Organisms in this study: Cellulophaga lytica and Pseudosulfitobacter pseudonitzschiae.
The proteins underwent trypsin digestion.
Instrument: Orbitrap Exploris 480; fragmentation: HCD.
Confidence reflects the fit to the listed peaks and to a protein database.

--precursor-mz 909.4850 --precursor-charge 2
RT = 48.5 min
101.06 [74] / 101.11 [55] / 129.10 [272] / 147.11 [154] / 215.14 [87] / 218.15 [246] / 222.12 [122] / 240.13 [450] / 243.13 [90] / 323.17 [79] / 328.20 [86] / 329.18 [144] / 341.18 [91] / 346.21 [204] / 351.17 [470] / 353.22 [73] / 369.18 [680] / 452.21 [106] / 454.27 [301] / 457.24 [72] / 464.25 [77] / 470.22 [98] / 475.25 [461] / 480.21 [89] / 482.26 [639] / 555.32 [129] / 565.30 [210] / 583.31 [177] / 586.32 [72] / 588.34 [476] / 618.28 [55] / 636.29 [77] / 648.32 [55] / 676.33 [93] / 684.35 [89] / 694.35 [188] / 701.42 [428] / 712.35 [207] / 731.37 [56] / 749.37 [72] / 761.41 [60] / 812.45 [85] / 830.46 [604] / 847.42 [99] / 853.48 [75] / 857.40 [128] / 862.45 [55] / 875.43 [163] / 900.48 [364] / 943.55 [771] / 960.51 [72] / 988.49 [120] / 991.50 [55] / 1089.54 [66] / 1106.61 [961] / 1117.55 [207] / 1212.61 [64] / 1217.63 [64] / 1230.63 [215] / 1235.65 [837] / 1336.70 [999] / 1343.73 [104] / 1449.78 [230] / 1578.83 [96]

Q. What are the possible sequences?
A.
* (-17.03)-QKELTEYLELLEQAK [99%]

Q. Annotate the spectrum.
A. 147.11 = y1, 218.15 = y2, 346.21 = y3, 475.25 = y4, 588.34 = y5, 701.42 = y6, 830.46 = y7, 943.55 = y8, 1106.61 = y9, 1235.65 = y10, 1336.70 = y11, 1449.78 = y12, 1578.83 = y13, 240.13 = b2, 369.18 = b3, 482.26 = b4, 583.31 = b5, 712.35 = b6, 988.49 = b8, 1117.55 = b9, 1230.63 = b10, 129.10 = y1-H2O, 328.20 = y3-H2O, 329.18 = y3-NH3, 457.24 = y4-H2O, 812.45 = y7-H2O, 1217.63 = y10-H2O, 222.12 = b2-H2O, 351.17 = b3-H2O, 464.25 = b4-H2O, 565.30 = b5-H2O, 694.35 = b6-H2O, 857.40 = b7-H2O, 1212.61 = b10-H2O, 341.18 = a3, 454.27 = a4, 555.32 = a5, 684.35 = a6, 960.51 = a8, 1089.54 = a9, 900.48 = parent-H2O^2, 215.14 = internal LT, 243.13 = internal EL

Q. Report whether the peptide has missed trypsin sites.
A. 1, C-terminal to K2.